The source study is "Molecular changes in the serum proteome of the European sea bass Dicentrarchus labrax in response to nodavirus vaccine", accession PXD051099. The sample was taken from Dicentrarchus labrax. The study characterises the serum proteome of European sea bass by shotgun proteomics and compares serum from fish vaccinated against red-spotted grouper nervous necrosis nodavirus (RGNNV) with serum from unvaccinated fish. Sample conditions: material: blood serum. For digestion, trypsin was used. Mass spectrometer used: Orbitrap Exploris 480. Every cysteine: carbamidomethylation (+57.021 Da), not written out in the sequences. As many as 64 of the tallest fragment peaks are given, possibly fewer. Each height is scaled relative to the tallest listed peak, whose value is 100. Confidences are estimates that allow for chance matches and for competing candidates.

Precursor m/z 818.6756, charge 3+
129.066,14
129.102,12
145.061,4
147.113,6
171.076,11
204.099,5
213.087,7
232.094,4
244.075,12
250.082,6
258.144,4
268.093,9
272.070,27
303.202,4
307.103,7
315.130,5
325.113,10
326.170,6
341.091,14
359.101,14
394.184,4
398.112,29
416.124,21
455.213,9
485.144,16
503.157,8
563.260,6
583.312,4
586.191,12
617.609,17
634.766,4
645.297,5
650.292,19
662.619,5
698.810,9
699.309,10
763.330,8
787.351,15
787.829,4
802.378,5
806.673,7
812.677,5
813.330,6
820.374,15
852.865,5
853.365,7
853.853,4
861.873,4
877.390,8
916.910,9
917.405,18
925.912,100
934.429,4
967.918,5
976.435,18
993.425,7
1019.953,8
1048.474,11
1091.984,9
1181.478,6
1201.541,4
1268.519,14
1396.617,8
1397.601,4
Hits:
  [Gln->pyro-Glu]-QCSGSTPDLEKSCSFHSCQQK, confident
Chemical formula: C98H152N30O38S3
Calculated monoisotopic mass: 2453.0046 Da
Matched intensity: 75%
Backbone bonds with an ion: 15 of 20
Order taken from the database: Q1-C2, D8-L9, C13-S14, C18-Q20
Marked peaks: 925.912 [y15++], 398.112 [b4-H2O], 272.070 [b2], 416.124 [b4], 650.292 [y5], 917.405 [y7-NH3], 976.435 [y16++], 485.144 [b5-H2O], 787.351 [y6], 1268.519 [y10], 359.101 [b3], 341.091 [b3-H2O], 129.102 [y1-H2O], 586.191 [b6-H2O], 244.075 [a2], 1048.474 [y18++], 699.309 [y18+++], 1091.984 [y19++], 916.910 [y15-H2O++], 455.213 [internal-PDLE], 698.810 [y11++], 1019.953 [y17++], 503.157 [b5], 877.390 [y14++], 763.330 [y12++], 1396.617 [y11], 213.087 [internal-PD], 1181.478 [y9], 147.113 [y1], 563.260 [y4], 326.170 [internal-PDL], 812.677 [p-H2O+++], 967.918 [y16-NH3++], 394.184 [y6++], 583.312 [internal-PDLEK], 634.766 [y10++], 145.061 [internal-SG], 258.144 [y2-NH3], 934.429 [y7], 232.094 [internal-SGS]